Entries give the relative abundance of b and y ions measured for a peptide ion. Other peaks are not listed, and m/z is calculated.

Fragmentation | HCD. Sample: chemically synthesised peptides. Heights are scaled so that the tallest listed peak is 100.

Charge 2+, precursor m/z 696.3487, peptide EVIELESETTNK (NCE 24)
147.113 = 5.3 y1
229.118 = 66.0 b2
261.156 = 9.1 y2
342.202 = 21.1 b3
362.203 = 11.4 y3
461.230 = 2.8 y8++
463.251 = 29.8 y4
471.245 = 26.5 b4
525.751 = 5.8 y9++
582.293 = 53.9 y10++
584.329 = 13.3 b5
592.294 = 23.3 y5
631.827 = 2.7 y11++
679.326 = 70.3 y6
713.372 = 9.8 b6
800.404 = 3.8 b7
808.368 = 83.8 y7
921.452 = 88.7 y8
929.446 = 3.3 b8
1030.494 = 1.8 b9
1050.495 = 100.0 y9
1131.542 = 8.4 b10
1163.579 = 73.2 y10

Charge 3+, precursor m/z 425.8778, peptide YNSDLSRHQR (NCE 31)
175.119 = 16.2 y1
278.114 = 4.7 b2
298.672 = 1.3 y4++
303.178 = 2.1 y2
342.188 = 7.3 y5++
398.730 = 49.4 y6++
440.236 = 8.9 y3
456.244 = 11.7 y7++
499.760 = 93.4 y8++
556.781 = 100.0 y9++

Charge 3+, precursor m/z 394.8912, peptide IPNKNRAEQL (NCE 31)
132.102 = 100.0 y1
365.696 = 27.5 y6++
535.291 = 45.7 y9++
616.341 = 39.8 y5
730.384 = 58.3 y6
858.479 = 69.6 y7
972.522 = 71.0 y8

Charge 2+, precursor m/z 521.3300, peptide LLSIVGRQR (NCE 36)
175.119 = 79.1 y1
227.175 = 89.0 b2
303.178 = 16.1 y2
308.188 = 5.5 y5++
314.207 = 68.3 b3
364.730 = 15.3 y6++
408.246 = 86.6 y7++
459.279 = 14.7 y3
464.788 = 99.7 y8++
516.300 = 34.2 y4
615.369 = 46.6 y5
728.453 = 19.5 y6
739.482 = 18.7 b7
815.485 = 100.0 y7
867.541 = 21.7 b8
928.569 = 8.3 y8

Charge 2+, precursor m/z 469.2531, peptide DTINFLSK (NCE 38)
147.113 = 28.4 y1
217.082 = 38.8 b2
234.145 = 100.0 y2
347.229 = 49.0 y3
361.216 = 0.5 y6++
444.209 = 4.3 b4
494.297 = 26.2 y4
608.340 = 43.4 y5
721.424 = 19.8 y6
822.472 = 0.4 y7

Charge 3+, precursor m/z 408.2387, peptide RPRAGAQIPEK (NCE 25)
147.113 = 21.2 y1
187.108 = 4.1 y3++
205.635 = 0.7 b3++
241.153 = 0.3 b4++
254.161 = 0.3 b2
276.155 = 1.7 y2
305.183 = 0.9 b6++
369.212 = 22.8 b7++
373.208 = 15.0 y3
425.754 = 55.6 b8++
474.280 = 5.4 b9++
486.292 = 1.2 y4
533.804 = 3.9 y10++
538.802 = 100.0 b10++
614.351 = 0.4 y5
737.417 = 1.1 b7
742.409 = 0.3 y7
850.501 = 0.8 b8

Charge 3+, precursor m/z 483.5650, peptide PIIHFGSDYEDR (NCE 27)
175.119 = 33.6 y1
211.144 = 23.2 b2
231.147 = 17.7 b4++
290.146 = 36.6 y2
291.630 = 8.1 y4++
304.681 = 11.6 b5++
324.228 = 9.2 b3
333.192 = 25.0 b6++
376.708 = 10.2 b7++
419.188 = 37.3 y3
434.222 = 38.8 b8++
461.287 = 65.3 b4
494.704 = 11.9 y8++
515.753 = 3.2 b9++
563.233 = 100.0 y9++
580.275 = 3.6 b10++
582.252 = 65.4 y4
608.355 = 2.6 b5
619.775 = 60.9 y10++
637.788 = 2.1 b11++
665.377 = 3.4 b6
676.318 = 60.4 y11++
697.279 = 37.3 y5
752.409 = 4.5 b7
784.311 = 43.0 y6
841.332 = 98.2 y7
867.436 = 19.6 b8
988.401 = 71.2 y8
1030.499 = 3.6 b9
1125.460 = 7.2 y9